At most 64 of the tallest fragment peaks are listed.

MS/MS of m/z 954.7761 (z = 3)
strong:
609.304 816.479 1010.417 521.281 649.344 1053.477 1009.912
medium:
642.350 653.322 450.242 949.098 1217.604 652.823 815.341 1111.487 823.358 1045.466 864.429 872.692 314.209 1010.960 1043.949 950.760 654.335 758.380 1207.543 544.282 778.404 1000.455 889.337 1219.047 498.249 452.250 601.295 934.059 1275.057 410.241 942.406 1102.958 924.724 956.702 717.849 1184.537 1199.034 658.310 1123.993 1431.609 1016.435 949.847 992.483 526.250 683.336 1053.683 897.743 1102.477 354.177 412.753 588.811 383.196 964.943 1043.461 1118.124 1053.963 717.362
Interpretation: VITNDVDSGDWNNQSPQQSQQAFQR
ID confidence: 0.90
Other contenders: n/a
Chemical formula: C119H180N38O45; Calculated monoisotopic mass: 2861.2965 Da; Precursor mass error: +3.5 ppm; Share of listed intensity explained: 44%; Backbone bonds with an ion: 11 of 24; Source protein: NodB homology domain-containing protein (CHGG_02416, Q2HBI8); Protein positions: 88-112; Taxon: Chaetomium globosum; Observed mass: 2861.306 Da
Ion assignments: y3+ (450.242), y4+ (521.281), y5+ (649.344), y7+ (864.429), y8+ (992.483), y10+ (1217.604), y10++ (609.304), y11++ (652.823), y18++ (1053.477), y22++ (1275.057), b3+ (314.209), b6+ (642.350), b10+ (1016.435), y19-NH3++ (1102.477), b4-H2O+ (410.241), b5-NH3+ (526.250), b11-H2O+ (1184.537), p-NH3+++ (949.098), internal PQQ (354.177), y11++ isotope (653.322)

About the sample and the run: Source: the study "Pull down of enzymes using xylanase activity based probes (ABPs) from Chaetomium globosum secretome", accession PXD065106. Species: Chaetomium globosum. Activity-based probe pull-down of xylanases from the secretome of Chaetomium globosum grown on arabinoxylan. Biotinylated probe 3-Bio was compared with a DMSO control to find arabinoxylan-specific xylanases by streptavidin enrichment and LC-MS/MS. Experimental condition: material: secretome; medium: Mandels medium with 10 g/L arabinoxylan; extract: streptavidin bead pull-down, tryptic digest. Protease used: trypsin. Measured on timsTOF HT.